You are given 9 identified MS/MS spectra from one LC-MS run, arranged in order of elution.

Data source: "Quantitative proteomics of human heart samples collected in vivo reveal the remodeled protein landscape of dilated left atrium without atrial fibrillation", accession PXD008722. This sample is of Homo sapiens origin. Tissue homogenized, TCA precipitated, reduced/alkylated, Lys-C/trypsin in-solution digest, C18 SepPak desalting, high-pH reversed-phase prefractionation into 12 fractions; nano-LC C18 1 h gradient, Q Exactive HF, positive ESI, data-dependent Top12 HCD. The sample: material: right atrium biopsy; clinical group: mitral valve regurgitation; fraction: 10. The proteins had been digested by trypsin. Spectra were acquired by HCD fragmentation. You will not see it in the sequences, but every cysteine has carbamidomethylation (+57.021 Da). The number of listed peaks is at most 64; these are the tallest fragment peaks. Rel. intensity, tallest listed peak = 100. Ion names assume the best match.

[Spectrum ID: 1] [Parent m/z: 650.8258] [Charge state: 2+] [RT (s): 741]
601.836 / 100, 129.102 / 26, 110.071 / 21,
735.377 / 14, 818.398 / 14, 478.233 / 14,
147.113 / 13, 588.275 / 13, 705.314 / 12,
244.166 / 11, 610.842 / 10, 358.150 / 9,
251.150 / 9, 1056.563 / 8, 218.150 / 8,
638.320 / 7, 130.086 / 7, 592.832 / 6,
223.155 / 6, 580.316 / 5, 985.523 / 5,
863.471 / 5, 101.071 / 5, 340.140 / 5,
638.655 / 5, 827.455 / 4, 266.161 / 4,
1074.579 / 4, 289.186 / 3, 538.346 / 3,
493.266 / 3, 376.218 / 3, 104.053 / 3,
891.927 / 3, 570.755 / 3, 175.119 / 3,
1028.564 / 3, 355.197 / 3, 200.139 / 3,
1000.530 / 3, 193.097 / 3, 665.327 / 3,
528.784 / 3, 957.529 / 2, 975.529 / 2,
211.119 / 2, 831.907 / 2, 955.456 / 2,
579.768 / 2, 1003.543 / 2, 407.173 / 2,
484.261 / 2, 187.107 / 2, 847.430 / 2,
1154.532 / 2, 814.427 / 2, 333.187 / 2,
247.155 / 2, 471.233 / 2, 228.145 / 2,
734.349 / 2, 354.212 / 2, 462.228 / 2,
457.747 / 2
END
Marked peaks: 104.053 is imm. M, 129.102 is y(1)-H2O+, 130.086 is y(1)-NH3+, 147.113 is y(1)+, 200.139 is y(2)-H2O+, 211.119 is b(2)-NH3+, 218.150 is y(2)+, 228.145 is b(2)+, 289.186 is y(3)+, 376.218 is y(4)+, 457.747 is b(9)-H3PO4++, 493.266 is b(10)-H3PO4++, 528.784 is b(11)-H3PO4++, 538.346 is b(5)-H3PO4+, 601.836 is precursor-H3PO4++, 665.327 is y(7)+, 734.349 is y(8)-H3PO4+, 827.455 is b(8)-H3PO4+, 847.430 is y(9)-H3PO4+, 975.529 is y(10)-H3PO4+, 985.523 is b(10)-H3PO4+, 1056.563 is b(11)-H3PO4+, 1154.532 is b(11)+
Top hit: ARKLS(ph)SAMSAAK, high
Error: +0.0 ppm | Bonds covered: 6 of 11 | Protein's organism: Homo sapiens | Neutral mass: 1299.637 Da | Order taken from the database: A1-R2, K3-S5, S6-M8

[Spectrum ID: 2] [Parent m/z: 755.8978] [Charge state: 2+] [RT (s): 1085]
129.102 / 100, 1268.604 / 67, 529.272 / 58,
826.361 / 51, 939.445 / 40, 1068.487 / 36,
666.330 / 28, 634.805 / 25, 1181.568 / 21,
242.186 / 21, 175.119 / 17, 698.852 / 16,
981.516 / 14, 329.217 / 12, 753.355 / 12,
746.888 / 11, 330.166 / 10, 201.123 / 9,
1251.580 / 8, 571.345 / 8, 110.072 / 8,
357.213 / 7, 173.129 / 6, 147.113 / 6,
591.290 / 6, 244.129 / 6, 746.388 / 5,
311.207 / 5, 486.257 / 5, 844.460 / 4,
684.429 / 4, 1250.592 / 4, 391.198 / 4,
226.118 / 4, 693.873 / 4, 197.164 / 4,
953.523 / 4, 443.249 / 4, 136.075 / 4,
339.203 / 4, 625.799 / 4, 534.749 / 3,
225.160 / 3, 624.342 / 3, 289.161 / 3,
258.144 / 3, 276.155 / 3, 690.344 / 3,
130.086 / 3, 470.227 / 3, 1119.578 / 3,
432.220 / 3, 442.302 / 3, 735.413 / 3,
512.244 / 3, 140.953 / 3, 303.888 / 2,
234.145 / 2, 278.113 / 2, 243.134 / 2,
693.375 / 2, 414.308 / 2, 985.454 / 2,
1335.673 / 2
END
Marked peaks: 110.072 is imm. H, 173.129 is internal-SL-CO, 175.119 is y(1)+, 201.123 is internal-SL, 225.160 is b(2)-NH3+, 226.118 is internal-PQ, 242.186 is b(2)+, 243.134 is internal-LE, 311.207 is b(3)-H2O+, 329.217 is b(3)+, 330.166 is internal-SLE, 414.308 is a(4)+, 432.220 is y(3)+, 442.302 is b(4)+, 443.249 is internal-SLEI, 470.227 is y(7)++, 512.244 is y(4)-NH3+, 529.272 is y(4)+, 534.749 is y(8)++, 571.345 is b(5)+, 591.290 is y(9)++, 625.799 is y(10)-H2O++, 634.805 is y(10)++, 666.330 is y(5)+, 684.429 is b(6)+, 690.344 is y(11)-NH3++, 698.852 is y(11)++, 746.388 is precursor-H2O++, 746.888 is precursor-NH3++, 826.361 is y(6)+, 844.460 is b(7)+, 939.445 is y(7)+, 953.523 is a(8)+, 981.516 is b(8)+, 1068.487 is y(8)+, 1181.568 is y(9)+, 1250.592 is y(10)-H2O+, 1251.580 is y(10)-NH3+, 1268.604 is y(10)+, 1335.673 is b(11)+
Top hit: LKSLEICHPQER via the M+1 peak, very high
Bonds covered: 10 of 11 | Protein's organism: Homo sapiens | Neutral mass: 1509.781 Da (M+1 peak) | Order taken from the database: Q10-E11

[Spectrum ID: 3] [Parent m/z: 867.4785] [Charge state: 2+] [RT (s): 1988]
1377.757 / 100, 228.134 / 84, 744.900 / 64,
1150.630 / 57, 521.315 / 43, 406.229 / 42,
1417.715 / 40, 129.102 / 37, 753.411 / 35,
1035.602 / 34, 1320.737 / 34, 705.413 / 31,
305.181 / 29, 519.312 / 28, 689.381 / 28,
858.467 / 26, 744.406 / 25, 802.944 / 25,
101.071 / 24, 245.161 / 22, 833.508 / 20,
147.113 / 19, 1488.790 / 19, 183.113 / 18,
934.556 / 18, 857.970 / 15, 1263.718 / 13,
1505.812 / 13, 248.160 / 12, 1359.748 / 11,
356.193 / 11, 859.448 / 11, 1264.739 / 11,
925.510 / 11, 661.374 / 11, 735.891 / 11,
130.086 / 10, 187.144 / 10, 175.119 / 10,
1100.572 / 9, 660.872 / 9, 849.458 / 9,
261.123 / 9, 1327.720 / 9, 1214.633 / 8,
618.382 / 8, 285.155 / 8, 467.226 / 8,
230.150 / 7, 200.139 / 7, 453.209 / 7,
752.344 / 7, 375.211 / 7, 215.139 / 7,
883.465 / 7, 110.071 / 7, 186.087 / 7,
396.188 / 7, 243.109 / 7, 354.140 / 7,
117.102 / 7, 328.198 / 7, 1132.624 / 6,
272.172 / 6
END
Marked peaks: 101.071 is a(2)+, 129.102 is y(1)-H2O+, 130.086 is y(1)-NH3+, 147.113 is y(1)+, 186.087 is internal-QG, 187.144 is internal-LT-CO, 200.139 is a(3)+, 215.139 is internal-LT, 228.134 is b(3)+, 230.150 is y(2)-H2O+, 243.109 is internal-QGG, 248.160 is y(2)+, 285.155 is internal-VQG, 305.181 is y(3)+, 328.198 is a(4)+, 356.193 is b(4)+, 396.188 is b(5)-NH3+, 406.229 is y(4)+, 453.209 is b(6)-NH3+, 519.312 is y(5)+, 618.382 is y(6)+, 660.872 is y(13)++, 661.374 is y(13)++ isotope, 689.381 is y(14)++, 705.413 is y(7)+, 744.406 is y(15)-H2O++, 744.900 is y(15)-NH3++, 753.411 is y(15)++, 802.944 is y(16)++, 833.508 is y(8)+, 857.970 is precursor-H2O++, 858.467 is precursor-NH3++, 934.556 is y(9)+, 1035.602 is y(10)+, 1132.624 is y(11)-H2O+, 1150.630 is y(11)+, 1214.633 is b(13)+, 1263.718 is y(12)+, 1320.737 is y(13)+, 1327.720 is b(14)+, 1359.748 is y(14)-H2O+, 1377.757 is y(14)+, 1488.790 is y(15)-NH3+, 1505.812 is y(15)+
Top hit: GAVQGGLDTTKSVLTGTK via the M+1 peak, very high
Bonds covered: 16 of 17 | Protein's organism: Homo sapiens | Neutral mass: 1732.942 Da (M+1 peak) | Order taken from the database: G1-A2

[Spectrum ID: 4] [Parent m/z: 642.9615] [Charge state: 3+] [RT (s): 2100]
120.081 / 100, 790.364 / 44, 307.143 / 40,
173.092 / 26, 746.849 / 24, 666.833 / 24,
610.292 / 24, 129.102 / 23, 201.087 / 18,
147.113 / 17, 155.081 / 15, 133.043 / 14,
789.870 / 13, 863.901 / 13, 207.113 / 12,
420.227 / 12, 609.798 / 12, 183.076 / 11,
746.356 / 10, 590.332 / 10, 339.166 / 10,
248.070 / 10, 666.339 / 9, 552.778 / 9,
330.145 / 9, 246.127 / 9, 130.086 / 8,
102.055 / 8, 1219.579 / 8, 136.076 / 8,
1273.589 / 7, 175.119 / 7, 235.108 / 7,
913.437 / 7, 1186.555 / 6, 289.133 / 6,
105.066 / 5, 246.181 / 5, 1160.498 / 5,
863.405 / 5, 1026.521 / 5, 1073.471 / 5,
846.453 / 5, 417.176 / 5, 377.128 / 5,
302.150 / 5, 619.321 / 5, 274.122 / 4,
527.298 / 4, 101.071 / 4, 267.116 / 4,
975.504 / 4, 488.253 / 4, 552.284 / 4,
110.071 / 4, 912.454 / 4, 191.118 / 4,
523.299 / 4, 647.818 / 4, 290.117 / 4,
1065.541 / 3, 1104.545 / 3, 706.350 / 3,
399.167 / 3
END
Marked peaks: 102.055 is a(1)+, 120.081 is imm. F, 129.102 is y(1)-H2O+, 130.086 is y(1)-NH3+, 133.043 is imm. C(cam), 147.113 is y(1)+, 173.092 is a(2)+, 183.076 is b(2)-H2O+, 201.087 is b(2)+, 207.113 is internal-FS-CO, 235.108 is internal-FS, 246.127 is internal-CI-CO, 248.070 is internal-SC, 274.122 is internal-CI, 289.133 is y(2)-H2O+, 290.117 is y(2)-NH3+, 307.143 is y(2)+, 330.145 is b(3)-H2O+, 417.176 is b(4)-H2O+, 420.227 is y(3)+, 488.253 is y(8)++, 552.778 is y(9)++, 590.332 is y(5)+, 610.292 is y(10)++, 666.833 is y(11)++, 746.849 is y(12)++, 790.364 is y(13)++, 863.901 is y(14)++, 975.504 is y(8)+, 1104.545 is y(9)+, 1219.579 is y(10)+
Top hit: EAFSCIDQ(deam)NRDGIICK, high
Error: +0.8 ppm | Bonds covered: 11 of 15 | Protein's organism: Homo sapiens | Neutral mass: 1925.863 Da | Order taken from the database: E1-A2, N9-D11, G12-I13

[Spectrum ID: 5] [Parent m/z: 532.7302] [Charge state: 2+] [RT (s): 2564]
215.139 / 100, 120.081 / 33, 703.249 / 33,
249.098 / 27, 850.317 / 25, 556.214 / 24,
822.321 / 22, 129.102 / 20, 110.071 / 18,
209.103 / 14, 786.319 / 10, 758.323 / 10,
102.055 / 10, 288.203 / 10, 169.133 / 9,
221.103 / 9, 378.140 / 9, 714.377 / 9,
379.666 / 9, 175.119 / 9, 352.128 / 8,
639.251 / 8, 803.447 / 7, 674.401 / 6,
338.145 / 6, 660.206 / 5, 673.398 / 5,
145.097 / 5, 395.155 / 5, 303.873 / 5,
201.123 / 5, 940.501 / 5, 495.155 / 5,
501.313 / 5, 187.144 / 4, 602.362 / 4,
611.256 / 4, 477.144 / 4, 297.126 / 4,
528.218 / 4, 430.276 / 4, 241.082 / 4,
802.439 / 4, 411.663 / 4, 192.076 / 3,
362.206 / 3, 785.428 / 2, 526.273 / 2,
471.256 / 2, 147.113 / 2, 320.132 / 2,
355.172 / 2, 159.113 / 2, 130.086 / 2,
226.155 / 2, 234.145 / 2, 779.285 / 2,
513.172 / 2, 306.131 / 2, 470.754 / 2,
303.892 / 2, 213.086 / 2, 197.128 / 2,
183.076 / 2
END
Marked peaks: 102.055 is imm. E, 110.071 is imm. H, 120.081 is imm. F, 197.128 is y(2)-H2O+, 209.103 is b(2)+, 215.139 is y(2)+, 320.132 is b(3)-H2O+, 338.145 is b(3)+, 352.128 is b(5)++, 362.206 is y(3)+, 477.144 is internal-EW(diox)M(ox)-H2O, 495.155 is internal-EW(diox)M(ox), 528.218 is a(4)+, 556.214 is b(4)+, 639.251 is b(5)-CH4SO+, 703.249 is b(5)+, 786.319 is b(6)-CH4SO+, 822.321 is a(6)+, 850.317 is b(6)+
Top hit: AHEW(diox)M(ox)FPV, high
Error: +2.4 ppm | Bonds covered: 5 of 7 | Protein's organism: Homo sapiens | Neutral mass: 1063.446 Da | Order taken from the database: A1-H2, P7-V8

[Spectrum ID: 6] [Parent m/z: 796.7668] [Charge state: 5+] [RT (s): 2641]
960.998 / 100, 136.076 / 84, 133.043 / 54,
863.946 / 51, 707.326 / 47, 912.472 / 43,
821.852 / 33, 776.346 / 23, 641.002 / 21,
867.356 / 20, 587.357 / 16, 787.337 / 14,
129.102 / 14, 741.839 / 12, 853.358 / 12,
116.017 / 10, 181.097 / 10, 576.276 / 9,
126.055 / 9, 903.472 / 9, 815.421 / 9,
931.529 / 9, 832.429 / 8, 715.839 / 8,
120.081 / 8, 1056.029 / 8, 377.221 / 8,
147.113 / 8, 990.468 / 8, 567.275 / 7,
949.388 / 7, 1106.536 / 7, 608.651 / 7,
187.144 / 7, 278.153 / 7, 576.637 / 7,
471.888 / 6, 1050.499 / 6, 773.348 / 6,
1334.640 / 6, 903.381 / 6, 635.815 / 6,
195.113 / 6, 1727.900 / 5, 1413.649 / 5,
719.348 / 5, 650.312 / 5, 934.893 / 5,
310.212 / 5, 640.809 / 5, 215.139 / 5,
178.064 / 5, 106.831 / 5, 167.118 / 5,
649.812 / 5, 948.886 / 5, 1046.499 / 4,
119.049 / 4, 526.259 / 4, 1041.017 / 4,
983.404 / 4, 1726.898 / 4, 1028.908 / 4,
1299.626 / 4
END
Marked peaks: 120.081 is imm. F, 129.102 is y(1)-H2O+, 133.043 is imm. C(cam), 136.076 is imm. Y, 147.113 is y(1)+, 167.118 is internal-PP-CO, 187.144 is a(2)+, 195.113 is internal-PP, 215.139 is b(2)+, 278.153 is y(2)+, 310.212 is internal-PIV, 377.221 is y(3)+, 471.888 is b(12)+++, 567.275 is b(10)-H2O++, 576.276 is b(10)++, 587.357 is y(5)+, 608.651 is y(16)+++, 640.809 is b(11)-H2O++, 641.002 is y(17)+++, 649.812 is b(11)++, 650.312 is b(11)++ isotope, 707.326 is b(12)++, 719.348 is b(6)+, 787.337 is b(13)++, 815.421 is y(14)++, 832.429 is b(7)+, 863.946 is y(15)++, 867.356 is b(14)++, 903.472 is b(8)+, 912.472 is y(16)++, 931.529 is y(8)+, 948.886 is b(15)++, 949.388 is b(15)++ isotope, 960.998 is y(17)++, 1028.908 is b(16)++, 1041.017 is y(18)++, 1050.499 is b(9)+, 1413.649 is b(12)+, 1726.898 is y(15)+, 1727.900 is y(15)+ isotope
Top hit: TLTHEHLAM(ox)TFDCCYCPPPPCQEAISKEPIVMK via the M+3 peak, very high
Bonds covered: 20 of 32 | Protein's organism: Homo sapiens | Neutral mass: 3978.798 Da (M+3 peak) | Order taken from the database: T1-L2, T3-H6, P20-I25, S26-E28, P29-I30

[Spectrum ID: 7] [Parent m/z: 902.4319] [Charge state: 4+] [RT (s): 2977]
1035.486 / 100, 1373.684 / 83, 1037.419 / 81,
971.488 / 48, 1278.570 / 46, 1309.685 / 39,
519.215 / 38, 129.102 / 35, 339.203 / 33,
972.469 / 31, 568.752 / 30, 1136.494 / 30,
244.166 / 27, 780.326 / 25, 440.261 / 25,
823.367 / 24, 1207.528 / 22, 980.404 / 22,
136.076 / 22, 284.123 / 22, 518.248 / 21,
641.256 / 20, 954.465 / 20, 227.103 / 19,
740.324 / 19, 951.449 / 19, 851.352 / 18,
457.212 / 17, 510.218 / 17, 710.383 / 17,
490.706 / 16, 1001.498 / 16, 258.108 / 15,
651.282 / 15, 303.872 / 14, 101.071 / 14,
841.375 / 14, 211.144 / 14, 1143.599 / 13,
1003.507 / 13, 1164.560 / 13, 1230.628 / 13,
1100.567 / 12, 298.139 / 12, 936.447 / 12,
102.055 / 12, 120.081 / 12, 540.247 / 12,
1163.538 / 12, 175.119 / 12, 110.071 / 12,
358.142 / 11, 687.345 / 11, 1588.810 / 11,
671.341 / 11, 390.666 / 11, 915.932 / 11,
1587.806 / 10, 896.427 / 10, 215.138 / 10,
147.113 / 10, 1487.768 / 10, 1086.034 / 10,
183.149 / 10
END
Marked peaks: 101.071 is imm. Q, 102.055 is imm. E, 110.071 is imm. H, 175.119 is y(1)+, 183.149 is internal-LP-CO, 211.144 is internal-LP, 215.138 is internal-TL, 227.103 is internal-PE, 258.108 is internal-QE, 284.123 is internal-PAD, 339.203 is internal-PLQ, 358.142 is internal-PEM, 390.666 is b(6)++, 457.212 is internal-PEMV, 490.706 is b(8)++, 510.218 is internal-PADPE, 518.248 is y(10)++, 519.215 is b(9)++, 568.752 is b(10)++, 641.256 is internal-PADPEM, 651.282 is b(5)+, 671.341 is internal-PEMVTL, 687.345 is y(13)++, 780.326 is b(6)+, 823.367 is a(7)+, 851.352 is b(7)+, 971.488 is y(10)-CH4SO+, 980.404 is b(8)+, 1035.486 is y(10)+, 1037.419 is b(9)+, 1136.494 is b(10)+, 1163.538 is y(11)+, 1207.528 is b(11)+, 1278.570 is b(12)+, 1309.685 is y(13)-CH4SO+, 1373.684 is y(13)+, 1587.806 is y(15)+, 1588.810 is y(15)+ isotope
Top hit: HQQEQEAEGVAAPADPEMVTLPLQPSSTM(ox)GQVGR via the M+2 peak, high
Bonds covered: 13 of 33 | Protein's organism: Homo sapiens | Neutral mass: 3605.698 Da (M+2 peak) | Order taken from the database: H1-Q5, P13-V19, T20-L21, P22-L23, P25-G33

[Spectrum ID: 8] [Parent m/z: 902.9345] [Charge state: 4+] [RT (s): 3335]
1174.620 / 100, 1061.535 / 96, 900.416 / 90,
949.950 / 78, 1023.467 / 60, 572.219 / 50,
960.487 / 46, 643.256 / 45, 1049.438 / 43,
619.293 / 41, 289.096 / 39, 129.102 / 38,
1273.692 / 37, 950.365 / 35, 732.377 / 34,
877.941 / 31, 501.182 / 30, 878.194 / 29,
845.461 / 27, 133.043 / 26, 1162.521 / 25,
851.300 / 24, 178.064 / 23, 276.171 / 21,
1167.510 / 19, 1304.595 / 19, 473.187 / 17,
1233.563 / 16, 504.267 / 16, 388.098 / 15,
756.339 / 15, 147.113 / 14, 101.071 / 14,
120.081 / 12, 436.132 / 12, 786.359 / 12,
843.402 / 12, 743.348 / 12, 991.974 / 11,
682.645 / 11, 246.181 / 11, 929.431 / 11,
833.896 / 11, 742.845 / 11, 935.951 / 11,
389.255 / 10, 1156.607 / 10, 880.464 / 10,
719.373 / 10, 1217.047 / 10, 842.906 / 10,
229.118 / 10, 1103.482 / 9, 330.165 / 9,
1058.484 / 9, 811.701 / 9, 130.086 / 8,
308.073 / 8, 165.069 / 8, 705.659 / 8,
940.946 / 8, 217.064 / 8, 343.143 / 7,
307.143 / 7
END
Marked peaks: 101.071 is imm. Q, 120.081 is imm. F, 129.102 is y(1)-H2O+, 130.086 is y(1)-NH3+, 133.043 is imm. C(cam), 147.113 is y(1)+, 229.118 is internal-ID, 246.181 is y(2)+, 276.171 is b(2)+, 289.096 is internal-CQ, 308.073 is internal-M(ox)C, 330.165 is internal-LES, 389.255 is b(3)+, 436.132 is internal-M(ox)CQ, 473.187 is internal-DEEV, 504.267 is y(4)+, 619.293 is y(5)+, 682.645 is b(17)+++, 719.373 is b(6)+, 732.377 is y(6)+, 742.845 is b(12)++, 743.348 is b(12)++ isotope, 786.359 is b(13)++, 811.701 is b(20)+++, 833.896 is b(14)-H2O++, 842.906 is b(14)++, 843.402 is b(14)++ isotope, 845.461 is y(7)+, 900.416 is b(15)++, 940.946 is b(16)-H2O++, 949.950 is b(16)++, 960.487 is y(8)+, 1023.467 is b(17)++, 1061.535 is y(9)+, 1103.482 is b(18)++, 1156.607 is y(10)-H2O+, 1167.510 is b(19)++, 1174.620 is y(10)+, 1217.047 is b(20)++, 1273.692 is y(11)+
Top hit: FKITNDCPEHLESIDVM(ox)CQVLTDLIDEEVK via the M+2 peak, very high
Bonds covered: 20 of 29 | Protein's organism: Homo sapiens | Neutral mass: 3607.709 Da (M+2 peak) | Order taken from the database: F1-K2, T4-D6, C7-E12

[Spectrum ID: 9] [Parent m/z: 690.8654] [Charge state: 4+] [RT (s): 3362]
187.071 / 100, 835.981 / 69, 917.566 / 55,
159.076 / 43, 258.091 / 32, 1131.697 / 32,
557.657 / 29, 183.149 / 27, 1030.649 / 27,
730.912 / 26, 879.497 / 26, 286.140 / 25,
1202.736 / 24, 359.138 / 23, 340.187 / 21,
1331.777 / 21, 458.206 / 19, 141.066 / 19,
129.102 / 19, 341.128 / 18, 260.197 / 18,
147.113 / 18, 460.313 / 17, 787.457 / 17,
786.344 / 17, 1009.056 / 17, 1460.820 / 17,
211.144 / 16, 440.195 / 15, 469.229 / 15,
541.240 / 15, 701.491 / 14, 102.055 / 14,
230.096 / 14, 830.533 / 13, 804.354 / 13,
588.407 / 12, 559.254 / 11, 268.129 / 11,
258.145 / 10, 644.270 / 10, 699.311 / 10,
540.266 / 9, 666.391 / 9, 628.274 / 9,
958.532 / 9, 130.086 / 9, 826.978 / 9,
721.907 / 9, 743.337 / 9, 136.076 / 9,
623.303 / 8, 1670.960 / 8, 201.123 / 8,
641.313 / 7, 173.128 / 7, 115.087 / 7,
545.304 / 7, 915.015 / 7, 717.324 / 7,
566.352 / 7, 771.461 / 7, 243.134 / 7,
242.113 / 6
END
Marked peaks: 102.055 is imm. E, 129.102 is y(1)-H2O+, 130.086 is y(1)-NH3+, 147.113 is y(1)+, 159.076 is a(2)+, 173.128 is internal-TV-CO, 183.149 is internal-PL-CO, 187.071 is b(2)+, 201.123 is internal-TV, 211.144 is internal-PL, 230.096 is internal-PC-CO, 243.134 is internal-LE, 258.091 is internal-PC, 258.145 is a(3)+, 260.197 is y(2)+, 268.129 is b(3)-H2O+, 286.140 is b(3)+, 340.187 is internal-PLE, 341.128 is internal-PCT-H2O, 359.138 is internal-PCT, 458.206 is internal-VPCT, 460.313 is y(4)+, 469.229 is internal-PLEE, 540.266 is internal-PLEEA, 557.657 is y(15)+++, 559.254 is internal-PCTVT, 566.352 is y(10)++, 588.407 is y(5)+, 641.313 is internal-PLEEAT, 644.270 is b(6)+, 666.391 is y(12)++, 701.491 is y(6)+, 721.907 is y(13)-H2O++, 730.912 is y(13)++, 743.337 is b(7)+, 787.457 is y(14)++, 826.978 is y(15)-H2O++, 830.533 is y(7)+, 835.981 is y(15)++, 879.497 is y(16)++, 915.015 is y(17)++, 917.566 is y(8)+, 958.532 is y(18)++, 1009.056 is y(19)++, 1030.649 is y(9)+, 1131.697 is y(10)+, 1202.736 is y(11)+, 1331.777 is y(12)+, 1460.820 is y(13)+, 1670.960 is y(15)+
Top hit: GEVPCTVTSASPLEEATLSELKTVLK via the M+1 peak, very high
Bonds covered: 21 of 25 | Protein's organism: Homo sapiens | Neutral mass: 2759.432 Da (M+1 peak) | Order taken from the database: G1-E2, P4-T6, T23-V24